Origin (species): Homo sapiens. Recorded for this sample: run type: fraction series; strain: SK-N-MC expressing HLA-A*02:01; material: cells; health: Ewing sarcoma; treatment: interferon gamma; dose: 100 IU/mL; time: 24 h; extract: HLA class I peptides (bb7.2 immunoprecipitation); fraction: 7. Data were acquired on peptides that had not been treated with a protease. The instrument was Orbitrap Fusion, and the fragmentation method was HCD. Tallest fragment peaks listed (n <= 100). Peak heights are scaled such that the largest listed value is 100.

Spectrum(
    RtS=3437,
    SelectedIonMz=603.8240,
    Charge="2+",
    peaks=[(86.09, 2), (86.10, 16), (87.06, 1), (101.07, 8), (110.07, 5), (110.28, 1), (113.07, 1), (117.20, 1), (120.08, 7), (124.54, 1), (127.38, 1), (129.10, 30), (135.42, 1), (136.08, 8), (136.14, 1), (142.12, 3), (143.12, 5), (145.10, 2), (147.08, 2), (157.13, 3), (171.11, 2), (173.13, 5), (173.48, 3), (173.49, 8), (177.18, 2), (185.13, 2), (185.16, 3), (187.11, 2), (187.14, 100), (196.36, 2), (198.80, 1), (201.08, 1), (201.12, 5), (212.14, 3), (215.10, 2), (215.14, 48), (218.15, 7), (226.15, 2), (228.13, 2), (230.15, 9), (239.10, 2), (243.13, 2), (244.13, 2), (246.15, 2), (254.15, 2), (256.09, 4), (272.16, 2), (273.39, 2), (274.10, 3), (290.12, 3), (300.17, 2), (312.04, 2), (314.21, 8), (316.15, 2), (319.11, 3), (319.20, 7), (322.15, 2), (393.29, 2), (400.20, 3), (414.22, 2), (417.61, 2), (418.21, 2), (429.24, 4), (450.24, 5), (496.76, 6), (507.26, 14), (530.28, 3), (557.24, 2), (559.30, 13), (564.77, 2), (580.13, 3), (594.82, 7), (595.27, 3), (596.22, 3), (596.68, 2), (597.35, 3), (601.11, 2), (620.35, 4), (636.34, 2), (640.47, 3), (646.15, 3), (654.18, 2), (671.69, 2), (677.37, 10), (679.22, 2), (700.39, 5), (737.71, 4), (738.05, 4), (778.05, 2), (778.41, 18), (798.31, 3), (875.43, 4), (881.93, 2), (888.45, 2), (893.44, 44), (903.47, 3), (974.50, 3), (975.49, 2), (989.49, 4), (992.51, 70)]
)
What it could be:
1. TLVDTGIGMTKA: 60%
2. TIVDTGIGMTKA: 40%
The I/L forms fit the peaks equally well.
Fragment assignments for the first candidate: 187.14 a(2)+; 992.51 y(10)+; 215.14 b(2)+; 893.44 y(9)+; 778.41 y(8)+; 86.10 immonium L/I; 507.26 y(5)+; 559.30 b(11)++; 677.37 y(7)+; 230.15 internal-TK; 314.21 b(3)+; 218.15 y(2)+; 594.82 parent-H2O++; 319.20 y(3)+; 496.76 y(10)++; 450.24 y(4)+; 143.12 internal-GI-CO; 700.39 b(7)+; 201.12 y(2)-NH3+; 429.24 b(4)+; 989.49 b(10)+; 620.35 y(6)+; 256.09 internal-DTG-H2O; 875.43 y(9)-H2O+; 974.50 y(10)-H2O+; 530.28 b(5)+; 212.14 internal-TK-H2O; 274.10 internal-DTG; 290.12 internal-GMT; 254.15 internal-TGI-H2O; 171.11 internal-GI; 215.10 internal-VD; 418.21 internal-GMTK; 888.45 b(9)+; 975.49 y(10)-NH3+; 272.16 internal-TGI; 316.15 internal-VDT; 228.13 internal-GIG; 187.11 internal-VD-CO